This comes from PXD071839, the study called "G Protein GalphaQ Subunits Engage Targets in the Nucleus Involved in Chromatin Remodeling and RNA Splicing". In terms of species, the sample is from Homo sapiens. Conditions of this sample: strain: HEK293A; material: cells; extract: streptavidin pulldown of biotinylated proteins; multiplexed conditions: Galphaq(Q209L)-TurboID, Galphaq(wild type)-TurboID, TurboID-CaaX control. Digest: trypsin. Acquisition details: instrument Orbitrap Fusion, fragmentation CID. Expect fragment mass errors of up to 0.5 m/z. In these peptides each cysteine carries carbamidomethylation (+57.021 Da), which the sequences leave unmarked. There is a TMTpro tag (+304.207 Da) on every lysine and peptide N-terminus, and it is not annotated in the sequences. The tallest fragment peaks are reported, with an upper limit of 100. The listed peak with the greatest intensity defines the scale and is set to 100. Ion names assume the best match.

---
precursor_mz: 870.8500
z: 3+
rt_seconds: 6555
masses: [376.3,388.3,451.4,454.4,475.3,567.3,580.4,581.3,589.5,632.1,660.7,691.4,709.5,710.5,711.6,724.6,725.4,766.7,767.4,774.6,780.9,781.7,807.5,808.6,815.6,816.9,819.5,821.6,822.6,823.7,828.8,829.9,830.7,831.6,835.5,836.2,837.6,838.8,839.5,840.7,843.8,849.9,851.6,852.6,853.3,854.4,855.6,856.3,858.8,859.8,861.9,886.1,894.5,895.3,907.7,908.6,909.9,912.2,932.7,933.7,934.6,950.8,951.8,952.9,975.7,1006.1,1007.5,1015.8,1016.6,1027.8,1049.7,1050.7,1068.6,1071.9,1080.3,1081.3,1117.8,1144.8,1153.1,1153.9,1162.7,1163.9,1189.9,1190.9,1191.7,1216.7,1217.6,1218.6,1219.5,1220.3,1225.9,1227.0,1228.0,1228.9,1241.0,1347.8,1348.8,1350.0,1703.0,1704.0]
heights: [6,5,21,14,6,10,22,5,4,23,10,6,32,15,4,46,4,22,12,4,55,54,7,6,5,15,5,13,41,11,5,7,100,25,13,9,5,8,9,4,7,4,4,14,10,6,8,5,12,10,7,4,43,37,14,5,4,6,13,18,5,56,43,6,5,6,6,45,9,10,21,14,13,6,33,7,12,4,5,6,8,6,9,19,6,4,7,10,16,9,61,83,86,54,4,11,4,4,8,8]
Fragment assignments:
y1 +K: 451.4
y2 +E: 580.4
y3 +E: 709.5
y4 +L: 822.6
y6 +VQ: 1049.7
y7 +L: 1162.7
y9 +GQ: 1347.8
y12 +PEE: 1703.0
y13²⁺ +K: 1068.6
y14²⁺ +V: 1117.8
b1 +A: 376.3
b3 +VK: 907.7
b3²⁺: 454.4
b5²⁺ +PE: 567.3
b6²⁺ +E: 632.1
b7²⁺ +G: 660.7
b8²⁺ +Q: 724.6
b9²⁺ +L: 780.9
b10²⁺ +V: 830.7
b11²⁺ +Q: 894.5
b13²⁺ +LE: 1015.8
b14²⁺ +E: 1080.3
y3-H2O: 691.4
y5-H2O: 932.7
y5-NH3: 933.7
y7-H2O: 1144.8
b10-H2O²⁺: 821.6
b12²⁺ or y5: 950.8
y2 isotope: 581.3
y3 isotope: 710.5
y4 isotope: 823.7
b3 isotope: 908.6
y5-NH3 isotope: 934.6
y6 isotope: 1050.7
y9 isotope: 1348.8
y12 isotope: 1704.0
Putative IDs:
1. AVKPEEGQLVQLEEK via the M+1 peak (tentative, 60%)
2. AVKPEEGQ[+0.9840]LVQLEEK (doubtful, 25%)
3. other (doubtful, 15%)
From protein: ATP-binding cassette sub-family C member 5 (ABCC5, O15440); Residues: 822-836; Taxon: Homo sapiens; Neutral mass: 2609.528 Da (M+1 peak)